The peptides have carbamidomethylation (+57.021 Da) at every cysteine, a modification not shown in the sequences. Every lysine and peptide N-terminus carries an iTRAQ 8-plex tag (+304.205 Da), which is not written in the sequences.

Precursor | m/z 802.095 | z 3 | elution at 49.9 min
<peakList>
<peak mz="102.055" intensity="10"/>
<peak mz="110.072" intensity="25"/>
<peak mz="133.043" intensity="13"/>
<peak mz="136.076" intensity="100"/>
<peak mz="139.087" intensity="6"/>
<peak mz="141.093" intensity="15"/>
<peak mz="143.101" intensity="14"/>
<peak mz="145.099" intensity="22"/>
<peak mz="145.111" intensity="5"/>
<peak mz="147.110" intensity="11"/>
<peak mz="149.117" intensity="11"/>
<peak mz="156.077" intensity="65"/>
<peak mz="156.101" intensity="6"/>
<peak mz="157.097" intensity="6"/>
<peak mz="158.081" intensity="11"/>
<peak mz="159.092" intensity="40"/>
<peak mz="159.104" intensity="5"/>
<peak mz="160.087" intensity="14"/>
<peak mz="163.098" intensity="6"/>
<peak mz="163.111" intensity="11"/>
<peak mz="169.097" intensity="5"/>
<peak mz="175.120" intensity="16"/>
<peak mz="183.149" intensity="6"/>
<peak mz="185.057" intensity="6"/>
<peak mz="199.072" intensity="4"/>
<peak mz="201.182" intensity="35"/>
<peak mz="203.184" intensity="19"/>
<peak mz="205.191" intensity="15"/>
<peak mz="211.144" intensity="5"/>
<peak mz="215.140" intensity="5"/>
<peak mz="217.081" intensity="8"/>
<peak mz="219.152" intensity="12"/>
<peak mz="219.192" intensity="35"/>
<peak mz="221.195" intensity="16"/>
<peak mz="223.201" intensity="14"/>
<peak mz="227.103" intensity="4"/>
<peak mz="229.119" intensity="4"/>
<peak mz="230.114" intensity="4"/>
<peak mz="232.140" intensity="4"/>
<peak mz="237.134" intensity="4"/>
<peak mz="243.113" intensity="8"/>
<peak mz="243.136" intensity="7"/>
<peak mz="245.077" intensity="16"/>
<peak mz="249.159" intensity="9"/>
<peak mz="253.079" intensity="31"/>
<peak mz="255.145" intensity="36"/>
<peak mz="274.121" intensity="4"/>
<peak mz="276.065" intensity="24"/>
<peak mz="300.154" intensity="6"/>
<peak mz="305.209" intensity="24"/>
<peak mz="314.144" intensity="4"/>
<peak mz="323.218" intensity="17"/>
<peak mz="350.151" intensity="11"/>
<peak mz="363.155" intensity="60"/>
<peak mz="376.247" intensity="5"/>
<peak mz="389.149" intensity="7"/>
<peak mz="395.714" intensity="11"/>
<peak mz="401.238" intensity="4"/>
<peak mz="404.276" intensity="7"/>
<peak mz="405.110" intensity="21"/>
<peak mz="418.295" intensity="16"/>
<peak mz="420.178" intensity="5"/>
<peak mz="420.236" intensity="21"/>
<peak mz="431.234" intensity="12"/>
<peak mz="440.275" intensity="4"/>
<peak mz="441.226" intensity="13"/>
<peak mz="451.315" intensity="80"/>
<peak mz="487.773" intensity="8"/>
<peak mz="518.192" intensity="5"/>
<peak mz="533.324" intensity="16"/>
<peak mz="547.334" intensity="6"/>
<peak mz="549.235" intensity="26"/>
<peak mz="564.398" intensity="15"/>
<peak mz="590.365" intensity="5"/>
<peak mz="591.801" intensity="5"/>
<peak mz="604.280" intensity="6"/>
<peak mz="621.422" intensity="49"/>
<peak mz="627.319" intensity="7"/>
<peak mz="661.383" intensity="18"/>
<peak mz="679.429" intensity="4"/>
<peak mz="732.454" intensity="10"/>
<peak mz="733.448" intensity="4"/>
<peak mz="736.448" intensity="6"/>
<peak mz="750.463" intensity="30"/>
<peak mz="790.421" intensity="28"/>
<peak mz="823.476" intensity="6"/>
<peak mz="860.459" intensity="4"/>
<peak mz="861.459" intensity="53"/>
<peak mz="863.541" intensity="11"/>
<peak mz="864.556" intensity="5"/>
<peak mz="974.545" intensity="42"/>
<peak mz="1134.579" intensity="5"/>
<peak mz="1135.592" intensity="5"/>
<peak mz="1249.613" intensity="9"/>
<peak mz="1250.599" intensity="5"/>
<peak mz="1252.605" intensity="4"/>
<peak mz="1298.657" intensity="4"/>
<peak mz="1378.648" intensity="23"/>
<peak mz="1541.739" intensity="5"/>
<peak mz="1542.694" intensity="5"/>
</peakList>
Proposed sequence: DLQEALCDEYIEGIK (90%)
Molecular formula: C91[13C]14H170N24[15N]2O35S
Theoretical neutral mass: 2403.2453 Da
Matched intensity: 40%
Bonds covered: 14 of 14
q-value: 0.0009
Observed mass: 2403.263 Da
Order not fixed by the main ion series: none
Peak assignments:
ion	m/z
imm(E)	102.055
imm(C(cam))	133.043
imm(Y)	136.076
internal-IEG	300.154
cleaved tag	305.209
internal-LCD	389.149
internal-CDE	405.110
b1	420.236
y1	451.315
internal-LCDE	518.192
b2	533.324
y2	564.398
y3	621.422
b3	661.383
y4-H2O	732.454
y4-NH3	733.448
y4	750.463
b4	790.421
b5	861.459
y5	863.541
b6	974.545
b7	1134.579
b7 M+1	1135.592
b8	1249.613
b9	1378.648
b10	1541.739

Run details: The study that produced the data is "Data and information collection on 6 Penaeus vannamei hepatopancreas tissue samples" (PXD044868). The biological source of the sample is Penaeus vannamei. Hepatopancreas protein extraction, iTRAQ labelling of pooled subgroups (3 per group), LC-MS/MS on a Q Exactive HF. Recorded for this sample: material: hepatopancreas; treatment: white spot syndrome virus infection; time: 12 h post infection. Protein cleavage by trypsin. Data acquired on Q Exactive HF.